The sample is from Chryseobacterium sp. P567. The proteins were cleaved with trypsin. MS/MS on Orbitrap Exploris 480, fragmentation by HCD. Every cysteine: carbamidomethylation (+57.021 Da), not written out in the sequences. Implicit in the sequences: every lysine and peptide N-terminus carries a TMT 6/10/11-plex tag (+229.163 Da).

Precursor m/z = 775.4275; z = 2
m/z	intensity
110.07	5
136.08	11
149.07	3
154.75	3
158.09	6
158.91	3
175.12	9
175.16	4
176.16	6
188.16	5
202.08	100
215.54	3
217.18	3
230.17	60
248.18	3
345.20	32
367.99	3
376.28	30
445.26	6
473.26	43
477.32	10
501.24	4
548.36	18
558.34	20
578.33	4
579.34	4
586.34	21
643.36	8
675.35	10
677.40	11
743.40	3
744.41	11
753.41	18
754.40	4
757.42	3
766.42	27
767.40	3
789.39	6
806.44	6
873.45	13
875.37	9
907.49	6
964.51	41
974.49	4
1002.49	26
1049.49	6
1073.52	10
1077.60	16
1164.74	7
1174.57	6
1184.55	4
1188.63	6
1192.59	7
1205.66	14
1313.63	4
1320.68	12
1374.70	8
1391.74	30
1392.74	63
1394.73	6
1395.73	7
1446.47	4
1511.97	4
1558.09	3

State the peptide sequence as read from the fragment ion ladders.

From precursor m/z 775.4275 and charge 2+, the neutral mass comes to 1548.840 Da.

The y series goes from the C-terminus, and its starting value is water plus a proton (19.018):
y1 376.28: +357.26 = K(+229.16)
y2 477.32: +101.04 = T
y3 548.36: +71.04 = A
y4 677.40: +129.04 = E
y5 806.44: +129.04 = E
y6 907.49: +101.05 = T
y7 964.51: +57.02 = G
y8 1077.60: +113.09 = L/I
y9 1205.66: +128.06 = Q
Subtract the last y ion from the whole peptide (MH+): 344.19 = D with the terminal +229.16

We read the b series from the N-terminus, starting from a proton (1.007):
b1 345.20: +344.19 = D with the terminal +229.16
b2 473.26: +128.06 = Q
b3 586.34: +113.08 = L/I
b4 643.36: +57.02 = G
b5 744.41: +101.05 = T
b6 873.45: +129.04 = E
b7 1002.49: +129.04 = E
b8 1073.52: +71.03 = A
b9 1174.57: +101.05 = T
MH+ less water exceeds the last b ion by 357.27, corresponding to K(+229.16)

Sequence matched: DQIGTEEATK (theoretical mass 1548.840 Da). Caveat: nothing in these steps tells L from I.

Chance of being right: 99%
Fragment matches: 230.17 (intact tag), 345.20 (b1), 376.28 (y1), 445.26 (a2), 473.26 (b2), 477.32 (y2), 548.36 (y3), 558.34 (a3), 586.34 (b3), 643.36 (b4), 677.40 (y4), 744.41 (b5), 766.42 (precursor-H2O 2+), 806.44 (y5), 873.45 (b6), 907.49 (y6), 964.51 (y7), 1002.49 (b7), 1073.52 (b8), 1077.60 (y8), 1174.57 (b9), 1188.63 (y9-NH3), 1205.66 (y9)